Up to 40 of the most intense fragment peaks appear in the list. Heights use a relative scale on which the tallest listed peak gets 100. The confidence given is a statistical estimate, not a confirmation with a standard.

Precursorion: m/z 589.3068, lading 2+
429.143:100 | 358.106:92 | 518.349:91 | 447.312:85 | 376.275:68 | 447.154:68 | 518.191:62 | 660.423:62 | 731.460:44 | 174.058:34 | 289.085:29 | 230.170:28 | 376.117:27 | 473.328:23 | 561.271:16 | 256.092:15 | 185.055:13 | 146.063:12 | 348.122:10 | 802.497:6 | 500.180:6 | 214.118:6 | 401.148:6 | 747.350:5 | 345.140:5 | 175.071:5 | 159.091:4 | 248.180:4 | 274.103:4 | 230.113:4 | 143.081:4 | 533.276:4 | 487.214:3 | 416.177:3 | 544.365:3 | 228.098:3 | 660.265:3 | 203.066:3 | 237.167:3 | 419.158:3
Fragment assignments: 376.28 y1 | 447.31 y2 | 518.35 y3 | 660.42 y5 | 731.46 y6 | 802.50 y7 | 174.06 b1 | 289.09 b2 | 376.12 b3 | 447.15 b4 | 518.19 b5 | 660.27 b7 | 358.11 b3-H2O | 429.14 b4-H2O | 500.18 b5-H2O | 146.06 a1 | 348.12 a3 | 419.16 a4 | 143.08 internal AA | 175.07 internal DS-CO | 185.06 internal DS-H2O | 203.07 internal DS | 214.12 internal AAA | 230.11 internal SAA | 256.09 internal DSA-H2O | 274.10 internal DSA | 345.14 internal DSAA | 230.17 cleaved tag
Candidates, best first:
1. [Acetyl]-MDSAAAAAAK[TMT6plex], probability 99%
Mods: acetylation on the N-terminus and a TMT 6/10/11-plex tag on K10 | Chemical formula: C46[13C]4H85N12[15N]O17S | Calculated mass: 1176.6012 Da | Share of listed intensity explained: 92% | Bond coverage: 8 of 9 | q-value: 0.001 | Source protein: Calbindin-32 (Cbp53E, P41044) | Location: 1-10 | Species: Drosophila melanogaster | Observed mass: 1176.599 Da | Order not shown by the fragments: none

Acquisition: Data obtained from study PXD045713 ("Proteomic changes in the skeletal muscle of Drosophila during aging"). Material from Drosophila melanogaster was analysed. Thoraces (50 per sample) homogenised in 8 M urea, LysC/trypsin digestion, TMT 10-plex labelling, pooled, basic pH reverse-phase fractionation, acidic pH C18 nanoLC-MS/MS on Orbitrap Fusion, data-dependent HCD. Conditions of this sample: run type: fraction series; strain: w1118; material: thorax (skeletal muscle), male; mixed conditions: age 1 week and 8 weeks; fraction: 3. Digest: trypsin. Which instrument and fragmentation? Orbitrap Fusion and HCD.